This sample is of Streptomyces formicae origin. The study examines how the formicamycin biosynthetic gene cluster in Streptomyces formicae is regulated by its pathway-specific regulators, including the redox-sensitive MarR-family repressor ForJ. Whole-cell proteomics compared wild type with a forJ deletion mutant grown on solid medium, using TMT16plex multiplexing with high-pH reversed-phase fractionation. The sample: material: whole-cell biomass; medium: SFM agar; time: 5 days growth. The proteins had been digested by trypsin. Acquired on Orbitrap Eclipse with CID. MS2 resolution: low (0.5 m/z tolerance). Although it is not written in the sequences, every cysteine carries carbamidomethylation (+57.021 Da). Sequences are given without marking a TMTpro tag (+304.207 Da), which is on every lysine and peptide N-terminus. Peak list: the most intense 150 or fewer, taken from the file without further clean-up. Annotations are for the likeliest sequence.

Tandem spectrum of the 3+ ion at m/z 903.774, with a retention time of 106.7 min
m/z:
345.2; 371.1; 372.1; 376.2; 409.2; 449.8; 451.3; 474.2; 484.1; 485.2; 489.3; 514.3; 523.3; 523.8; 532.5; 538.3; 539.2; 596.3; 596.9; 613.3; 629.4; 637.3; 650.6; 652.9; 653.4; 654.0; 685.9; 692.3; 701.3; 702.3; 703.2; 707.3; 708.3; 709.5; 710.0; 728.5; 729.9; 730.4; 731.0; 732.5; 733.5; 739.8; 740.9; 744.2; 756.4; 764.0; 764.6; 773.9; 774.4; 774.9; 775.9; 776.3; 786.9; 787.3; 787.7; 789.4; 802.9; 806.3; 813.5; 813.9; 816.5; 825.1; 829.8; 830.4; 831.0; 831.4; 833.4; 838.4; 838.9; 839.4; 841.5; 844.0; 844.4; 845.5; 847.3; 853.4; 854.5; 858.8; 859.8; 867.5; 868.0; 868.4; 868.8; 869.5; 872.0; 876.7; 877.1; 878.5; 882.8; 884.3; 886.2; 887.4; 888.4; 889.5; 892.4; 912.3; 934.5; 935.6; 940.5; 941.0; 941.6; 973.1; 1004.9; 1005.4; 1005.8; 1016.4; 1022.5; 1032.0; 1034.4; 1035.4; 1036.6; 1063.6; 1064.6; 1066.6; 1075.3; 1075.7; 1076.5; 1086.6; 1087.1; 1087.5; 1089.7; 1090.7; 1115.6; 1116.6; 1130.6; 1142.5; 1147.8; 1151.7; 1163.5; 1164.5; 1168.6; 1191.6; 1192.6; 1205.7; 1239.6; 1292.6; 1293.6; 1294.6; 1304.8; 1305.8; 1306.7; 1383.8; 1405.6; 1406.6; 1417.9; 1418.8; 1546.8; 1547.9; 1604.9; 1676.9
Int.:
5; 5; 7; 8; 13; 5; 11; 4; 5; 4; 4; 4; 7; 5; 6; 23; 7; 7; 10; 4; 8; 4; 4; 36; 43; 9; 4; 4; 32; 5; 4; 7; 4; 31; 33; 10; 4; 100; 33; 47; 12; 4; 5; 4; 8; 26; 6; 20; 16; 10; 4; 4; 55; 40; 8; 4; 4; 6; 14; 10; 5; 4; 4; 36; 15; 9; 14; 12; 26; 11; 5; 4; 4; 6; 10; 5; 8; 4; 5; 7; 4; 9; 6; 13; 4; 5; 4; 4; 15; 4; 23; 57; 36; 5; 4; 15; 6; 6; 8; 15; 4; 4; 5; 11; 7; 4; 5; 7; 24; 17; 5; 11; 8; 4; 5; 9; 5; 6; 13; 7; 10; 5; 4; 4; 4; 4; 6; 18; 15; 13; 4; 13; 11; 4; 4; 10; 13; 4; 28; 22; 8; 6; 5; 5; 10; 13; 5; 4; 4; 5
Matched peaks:
  409.2 y3 +SM[Oxidation]R
  538.3 y4 +E
  701.3 y5 +Y
  830.4 y6 +E
  887.4 y7 +G
  1034.4 y8 +F
  1163.5 y9 +E
  1292.6 y10 +E
  1405.6 y11 +L
  376.2 b1 +A
  732.5 b4 +LGW
  833.4 b5 +T
  934.5 b6 +T
  1063.6 b7 +E
  1191.6 b8 +Q
  1304.8 b9 +I
  652.9 b9++
  1417.9 b10 +L
  709.5 b10++
  1546.8 b11 +E
  773.9 b11++
  838.9 b12++ +E
  912.3 b13++ +F
  941.0 b14++ +G
  1005.4 b15++ +E
  1086.6 b16++ +Y
  869.5 y7-H2O
  539.2 y4 M+1
  702.3 y5 M+1
  733.5 b4 M+1
  1035.4 y8 M+1
  1064.6 b7 M+1
  1164.5 y9 M+1
  1192.6 b8 M+1
  1305.8 b9 M+1
  1406.6 y11 M+1
  1547.9 b11 M+1
Leading candidate: ALGWTTEQILEEFGEYESM[Oxidation]R (secure)
Modified residues: oxidation on M19 | Theoretical neutral mass: 2708.2964 Da | Explained intensity: 38% | Species: Streptomyces formicae